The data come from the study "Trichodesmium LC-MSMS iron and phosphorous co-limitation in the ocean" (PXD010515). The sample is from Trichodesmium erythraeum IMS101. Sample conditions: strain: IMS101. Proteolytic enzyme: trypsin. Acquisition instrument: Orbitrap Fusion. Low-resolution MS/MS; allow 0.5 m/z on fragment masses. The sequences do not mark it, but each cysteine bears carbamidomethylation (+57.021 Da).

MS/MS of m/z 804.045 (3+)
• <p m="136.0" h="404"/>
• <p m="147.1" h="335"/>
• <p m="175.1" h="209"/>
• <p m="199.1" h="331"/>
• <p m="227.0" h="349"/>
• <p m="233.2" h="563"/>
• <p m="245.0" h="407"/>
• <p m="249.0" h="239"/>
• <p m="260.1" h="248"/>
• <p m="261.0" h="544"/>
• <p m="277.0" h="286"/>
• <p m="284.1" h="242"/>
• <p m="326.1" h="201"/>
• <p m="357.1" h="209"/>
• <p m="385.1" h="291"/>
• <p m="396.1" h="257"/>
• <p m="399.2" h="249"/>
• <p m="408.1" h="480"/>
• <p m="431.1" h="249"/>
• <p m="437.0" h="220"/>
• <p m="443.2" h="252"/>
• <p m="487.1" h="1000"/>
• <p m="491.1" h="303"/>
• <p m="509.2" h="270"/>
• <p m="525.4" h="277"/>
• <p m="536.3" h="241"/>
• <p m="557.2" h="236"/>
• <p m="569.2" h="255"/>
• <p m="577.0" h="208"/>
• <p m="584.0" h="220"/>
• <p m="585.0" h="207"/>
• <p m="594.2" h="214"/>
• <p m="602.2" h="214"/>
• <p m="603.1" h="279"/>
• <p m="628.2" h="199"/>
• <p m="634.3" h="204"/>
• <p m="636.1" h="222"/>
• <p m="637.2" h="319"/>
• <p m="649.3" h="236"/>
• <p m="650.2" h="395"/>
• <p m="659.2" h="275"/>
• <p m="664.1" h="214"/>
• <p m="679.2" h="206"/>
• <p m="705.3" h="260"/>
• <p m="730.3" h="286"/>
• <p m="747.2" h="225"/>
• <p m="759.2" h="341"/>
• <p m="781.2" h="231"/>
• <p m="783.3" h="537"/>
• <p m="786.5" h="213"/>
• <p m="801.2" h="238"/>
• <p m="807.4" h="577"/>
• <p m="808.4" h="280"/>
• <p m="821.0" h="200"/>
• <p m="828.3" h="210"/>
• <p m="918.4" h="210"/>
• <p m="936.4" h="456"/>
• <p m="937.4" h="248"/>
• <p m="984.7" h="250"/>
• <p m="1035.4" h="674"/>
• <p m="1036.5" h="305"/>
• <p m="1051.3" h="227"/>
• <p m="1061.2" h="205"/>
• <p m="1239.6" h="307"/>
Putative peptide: M[Oxidation]LFTYGDTPEGM[Oxidation]VESALEFIK
ID confidence: 0.99
Calculated mass: 2409.1120 Da | Intensity explained: 34% | Cleavages seen: 11 of 20 | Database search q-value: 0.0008 | Taxon: Trichodesmium erythraeum | Observed mass: 2409.113 Da
Marked peaks: immonium Y 136.0; y_1 147.1; a_2 233.2; y_2 260.1; b_2 261.0; b_3 408.1; b_4 509.2; y_4 536.3; y_5 649.3; b_12-H2O++ 679.2; y_7 807.4; y_7 isotope 808.4; y_8-H2O 918.4; y_8 936.4; y_8 isotope 937.4; y_9 1035.4; y_9 isotope 1036.5; y_11 1239.6